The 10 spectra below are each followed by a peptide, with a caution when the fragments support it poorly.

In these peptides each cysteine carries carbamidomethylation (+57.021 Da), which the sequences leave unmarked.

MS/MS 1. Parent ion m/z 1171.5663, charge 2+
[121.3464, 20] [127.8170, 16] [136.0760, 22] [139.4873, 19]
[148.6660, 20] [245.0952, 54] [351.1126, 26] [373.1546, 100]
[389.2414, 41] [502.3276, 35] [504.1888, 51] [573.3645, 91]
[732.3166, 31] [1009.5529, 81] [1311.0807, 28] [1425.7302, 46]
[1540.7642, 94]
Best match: GQPMQM[+15.9949]LDSDTISSYVAIIEK
Assignment confidence: low
Not ruled out: GQPM[+15.9949]QMLDSDTISSYVAIIEK, low
These differ only in where the modification sits.
What each peak is, taking the likeliest candidate: {"imm(Y)": 136.08, "y3": 389.24, "y4": 502.33, "y5": 573.36, "y9": 1009.55, "y13": 1425.73, "y14": 1540.76}

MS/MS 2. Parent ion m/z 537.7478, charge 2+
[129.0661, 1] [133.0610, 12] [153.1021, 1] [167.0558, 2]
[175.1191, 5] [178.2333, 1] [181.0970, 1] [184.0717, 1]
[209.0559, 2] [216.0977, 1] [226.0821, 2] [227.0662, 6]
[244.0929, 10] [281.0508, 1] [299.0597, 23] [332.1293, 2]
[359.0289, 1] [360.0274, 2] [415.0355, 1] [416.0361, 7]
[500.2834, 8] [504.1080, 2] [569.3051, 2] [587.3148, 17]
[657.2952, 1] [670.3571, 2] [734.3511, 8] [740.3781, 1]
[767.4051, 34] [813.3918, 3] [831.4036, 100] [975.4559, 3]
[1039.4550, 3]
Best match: DQPM[+15.9949]SPLDR
Assignment confidence: very high
What each peak is: {"y1": 175.12, "a2": 216.10, "b2-H2O": 226.08, "b2-NH3": 227.07, "b2": 244.09, "int(PM[+15.9949]S)": 332.13, "y4": 500.28, "y5-H2O": 569.31, "y5": 587.31, "int(PM[+15.9949]SPLD)": 657.30, "y6-CH4SO": 670.36, "y6": 734.35, "y7-CH4SO": 767.41, "y7-H2O": 813.39, "y7": 831.40}

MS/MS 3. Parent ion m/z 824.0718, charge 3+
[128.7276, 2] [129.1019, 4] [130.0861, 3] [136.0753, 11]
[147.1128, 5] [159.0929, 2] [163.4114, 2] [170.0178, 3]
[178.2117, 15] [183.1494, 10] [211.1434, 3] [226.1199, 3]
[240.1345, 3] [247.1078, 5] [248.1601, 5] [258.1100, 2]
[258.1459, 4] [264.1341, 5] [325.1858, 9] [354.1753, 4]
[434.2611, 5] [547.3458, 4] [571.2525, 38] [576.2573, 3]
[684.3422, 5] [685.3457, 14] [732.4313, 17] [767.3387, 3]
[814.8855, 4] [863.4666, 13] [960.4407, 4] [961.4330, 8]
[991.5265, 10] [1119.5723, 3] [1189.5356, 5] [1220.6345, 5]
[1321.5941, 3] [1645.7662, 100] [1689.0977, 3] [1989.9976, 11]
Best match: QYPQQYSAQGVTQQMGQLSVTK
Assignment confidence: high
What each peak is: {"y1-H2O": 129.10, "y1-NH3": 130.09, "imm(Y)": 136.08, "y1": 147.11, "int(GVT-H2O)": 240.13, "y2": 248.16, "int(GVT)": 258.15, "a2": 264.13, "int(PQQ)": 354.18, "y4": 434.26, "y5": 547.35, "y7": 732.43, "y8": 863.47, "y9": 991.53, "y11": 1220.63}

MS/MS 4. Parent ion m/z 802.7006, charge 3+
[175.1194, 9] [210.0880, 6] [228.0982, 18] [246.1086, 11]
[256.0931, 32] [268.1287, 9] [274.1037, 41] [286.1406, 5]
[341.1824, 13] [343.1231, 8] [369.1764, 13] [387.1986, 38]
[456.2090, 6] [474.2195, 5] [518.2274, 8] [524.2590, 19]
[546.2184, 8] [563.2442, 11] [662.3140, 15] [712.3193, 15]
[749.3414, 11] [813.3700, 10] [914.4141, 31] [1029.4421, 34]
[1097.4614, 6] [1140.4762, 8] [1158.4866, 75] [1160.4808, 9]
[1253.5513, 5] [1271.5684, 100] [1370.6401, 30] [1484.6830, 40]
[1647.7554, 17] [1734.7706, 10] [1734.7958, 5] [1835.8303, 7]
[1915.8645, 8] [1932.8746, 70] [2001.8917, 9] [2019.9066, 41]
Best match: DGTISPTSYNVIEDTTGMHPDR
Assignment confidence: very high
What each peak is: {"y1": 175.12, "a3": 246.11, "b3-H2O": 256.09, "int(SPT-H2O)": 268.13, "b3": 274.10, "int(SPT)": 286.14, "b4-H2O": 369.18, "y3": 387.20, "b5-H2O": 456.21, "b5": 474.22, "y4": 524.26, "int(PTSYN)": 563.24, "int(PTSYNV)": 662.31, "y6": 712.32, "y7": 813.37, "y8": 914.41, "y9": 1029.44, "y10-H2O": 1140.48, "y10": 1158.49, "y11-H2O": 1253.55, "y11": 1271.57, "y12": 1370.64, "y13": 1484.68, "y14": 1647.76, "y15": 1734.77, "y16": 1835.83, "y17-NH3": 1915.86, "y17": 1932.87, "b19-H2O": 2001.89, "b19": 2019.91}

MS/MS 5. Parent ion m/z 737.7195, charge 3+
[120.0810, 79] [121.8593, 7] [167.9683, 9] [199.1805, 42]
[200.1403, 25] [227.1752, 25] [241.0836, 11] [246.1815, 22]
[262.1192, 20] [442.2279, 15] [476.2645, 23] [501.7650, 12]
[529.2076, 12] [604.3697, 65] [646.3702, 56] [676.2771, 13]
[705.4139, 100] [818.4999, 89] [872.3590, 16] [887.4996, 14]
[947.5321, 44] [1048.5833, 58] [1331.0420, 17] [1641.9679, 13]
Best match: LLFNPGEMNFTEISGTTIVK
Assignment confidence: high
What each peak is: {"imm(F)": 120.08, "a2": 199.18, "b2": 227.18, "y2": 246.18, "int(FN)": 262.12, "int(PGEMN)": 529.21, "int(PGEMNF)": 676.28, "y7": 705.41, "y8": 818.50, "y9": 947.53, "y10": 1048.58}

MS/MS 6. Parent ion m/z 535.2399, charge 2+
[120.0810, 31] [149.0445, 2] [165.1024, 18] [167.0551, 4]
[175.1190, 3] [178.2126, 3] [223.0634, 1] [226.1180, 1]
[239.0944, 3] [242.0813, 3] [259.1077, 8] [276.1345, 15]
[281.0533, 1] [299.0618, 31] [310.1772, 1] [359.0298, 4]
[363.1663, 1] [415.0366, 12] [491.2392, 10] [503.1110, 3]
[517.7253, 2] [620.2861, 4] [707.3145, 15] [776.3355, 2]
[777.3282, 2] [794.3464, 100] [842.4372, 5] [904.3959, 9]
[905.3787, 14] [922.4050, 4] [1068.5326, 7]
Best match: FQSSEGCVR
Assignment confidence: very high
What each peak is: {"imm(F)": 120.08, "y1": 175.12, "b2-NH3": 259.11, "b2": 276.13, "b3": 363.17, "y4": 491.24, "y5": 620.29, "y6": 707.31, "y7-H2O": 776.34, "y7": 794.35, "y8-H2O": 904.40, "y8-NH3": 905.38, "y8": 922.41}

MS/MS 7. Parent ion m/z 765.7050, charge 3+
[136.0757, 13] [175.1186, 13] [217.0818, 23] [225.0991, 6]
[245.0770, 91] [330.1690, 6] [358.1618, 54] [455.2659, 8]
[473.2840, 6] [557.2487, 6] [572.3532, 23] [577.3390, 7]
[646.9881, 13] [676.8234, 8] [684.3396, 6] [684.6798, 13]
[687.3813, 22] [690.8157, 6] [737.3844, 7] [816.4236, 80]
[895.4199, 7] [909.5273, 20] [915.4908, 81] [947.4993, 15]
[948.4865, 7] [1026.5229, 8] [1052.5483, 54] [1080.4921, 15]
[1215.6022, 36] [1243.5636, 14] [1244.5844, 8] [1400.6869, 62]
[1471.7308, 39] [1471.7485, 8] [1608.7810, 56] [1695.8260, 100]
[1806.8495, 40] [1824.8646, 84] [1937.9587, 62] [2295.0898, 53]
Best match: DELLESHAGQYHVEDVVQAR
Assignment confidence: very high
What each peak is: {"imm(Y)": 136.08, "y1": 175.12, "a2": 217.08, "int(SH)": 225.10, "b2": 245.08, "a3": 330.17, "b3": 358.16, "y4": 473.28, "y5": 572.35, "y6": 687.38, "b12^2": 690.82, "y7": 816.42, "b8": 895.42, "y8": 915.49, "y9": 1052.55, "b10": 1080.49, "y10": 1215.60, "b11": 1243.56, "y12": 1400.69, "y13": 1471.73, "y14": 1608.78, "y15": 1695.83, "y16-H2O": 1806.85, "y16": 1824.86, "y17": 1937.96, "p": 2295.09}

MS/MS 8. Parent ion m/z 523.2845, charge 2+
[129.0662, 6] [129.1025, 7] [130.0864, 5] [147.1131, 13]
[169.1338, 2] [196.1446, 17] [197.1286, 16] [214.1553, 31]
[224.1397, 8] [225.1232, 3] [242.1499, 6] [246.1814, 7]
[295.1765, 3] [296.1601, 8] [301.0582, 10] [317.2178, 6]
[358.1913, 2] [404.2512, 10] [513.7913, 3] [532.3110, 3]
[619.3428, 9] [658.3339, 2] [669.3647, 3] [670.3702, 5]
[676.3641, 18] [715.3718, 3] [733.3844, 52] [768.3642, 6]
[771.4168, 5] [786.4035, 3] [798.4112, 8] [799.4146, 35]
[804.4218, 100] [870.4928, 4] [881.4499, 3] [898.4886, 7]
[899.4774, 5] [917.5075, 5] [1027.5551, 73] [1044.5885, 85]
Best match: QIAGGSQSGLK
Assignment confidence: very high
What each peak is: {"int(AG)": 129.07, "y1-H2O": 129.10, "y1-NH3": 130.09, "y1": 147.11, "a2": 214.16, "b2-H2O": 224.14, "b2-NH3": 225.12, "b2": 242.15, "b3-H2O": 295.18, "b3-NH3": 296.16, "y3": 317.22, "y8-H2O^2": 358.19, "y4": 404.25, "y5": 532.31, "y6": 619.34, "y7": 676.36, "y8-H2O": 715.37, "y8": 733.38, "b9-H2O": 768.36, "y9": 804.42, "b10-H2O": 881.45, "y10": 917.51}

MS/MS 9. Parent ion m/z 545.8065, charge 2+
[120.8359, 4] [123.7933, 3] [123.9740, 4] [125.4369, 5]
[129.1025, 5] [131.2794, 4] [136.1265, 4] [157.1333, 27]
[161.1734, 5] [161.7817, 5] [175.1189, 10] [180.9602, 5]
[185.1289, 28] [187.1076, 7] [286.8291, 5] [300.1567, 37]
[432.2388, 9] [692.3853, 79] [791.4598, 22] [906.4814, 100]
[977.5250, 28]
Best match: LADVFLAWR
Assignment confidence: very high
What each peak is: {"a2": 157.13, "y1": 175.12, "b2": 185.13, "b3": 300.16, "y3": 432.24, "y5": 692.39, "y6": 791.46, "y7": 906.48, "y8": 977.53}

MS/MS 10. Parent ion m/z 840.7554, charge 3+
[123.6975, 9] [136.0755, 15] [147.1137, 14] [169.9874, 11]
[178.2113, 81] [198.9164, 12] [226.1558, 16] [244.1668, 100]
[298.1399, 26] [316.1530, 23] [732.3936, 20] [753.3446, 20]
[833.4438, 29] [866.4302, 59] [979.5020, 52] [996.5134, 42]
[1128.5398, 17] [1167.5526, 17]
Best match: IDSVPPSPSDTAIIMYTSGSTGVPK
Assignment confidence: high
What each peak is: {"imm(Y)": 136.08, "y1": 147.11, "y2-H2O": 226.16, "y2": 244.17, "b3-H2O": 298.14, "b3": 316.15, "y8": 732.39, "y9": 833.44, "y10": 996.51, "b12": 1167.55}

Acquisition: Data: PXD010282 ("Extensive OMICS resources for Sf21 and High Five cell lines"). Species listed for the study: Spodoptera frugiperda and Trichoplusia ni. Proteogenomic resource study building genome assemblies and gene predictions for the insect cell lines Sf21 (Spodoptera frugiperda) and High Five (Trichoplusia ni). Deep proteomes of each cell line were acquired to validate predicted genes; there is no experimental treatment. Cleavage enzyme: trypsin. Charge deconvolution was applied to those fragments whose charge was readable.